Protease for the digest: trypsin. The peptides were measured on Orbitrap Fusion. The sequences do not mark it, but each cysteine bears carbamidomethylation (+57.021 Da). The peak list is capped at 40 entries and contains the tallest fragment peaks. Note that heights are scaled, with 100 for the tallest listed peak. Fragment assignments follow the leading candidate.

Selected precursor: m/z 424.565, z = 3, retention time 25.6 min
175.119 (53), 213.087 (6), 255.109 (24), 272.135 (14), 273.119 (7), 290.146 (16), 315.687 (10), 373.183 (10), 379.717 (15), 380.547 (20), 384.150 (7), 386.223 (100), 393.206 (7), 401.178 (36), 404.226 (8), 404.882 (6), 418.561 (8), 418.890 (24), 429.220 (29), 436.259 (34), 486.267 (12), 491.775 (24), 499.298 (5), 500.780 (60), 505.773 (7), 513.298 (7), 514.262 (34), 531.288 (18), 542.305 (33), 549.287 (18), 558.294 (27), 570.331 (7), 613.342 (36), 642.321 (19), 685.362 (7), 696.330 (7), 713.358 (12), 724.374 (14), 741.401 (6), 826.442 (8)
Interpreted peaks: y1 +R (175.12), y2 +D (290.15), y5++ +ALR (315.69), y6++ +Q (379.72), y7++ +L (436.26), y8++ +E (500.78), y9+++ +R (386.22), b2 +DR (272.14), b3 +E (401.18), b4 +L (514.26), b5 +Q (642.32), b6 +A (713.36), b7 +L (826.44), b8++ +R (491.78), b9++ +D (549.29), y2-NH3 (273.12), y3-NH3 (429.22), y4-NH3 (542.31), y5-NH3 (613.34), y6-NH3 (741.40), b2-NH3 (255.11), b3-NH3 (384.15), b6-NH3 (696.33), a3 (373.18), a4 (486.27), a6 (685.36), prec-H2O+++ (418.56), prec-NH3+++ (418.89)
What it could be:
#1 DRELQALRDR 99%
Mods: none
Formula: C51H90N20O18
Theoretical neutral mass: 1270.6742 Da
Bond coverage: 9 of 9
Taxon: Homo sapiens
Measured neutral mass: 1270.673 Da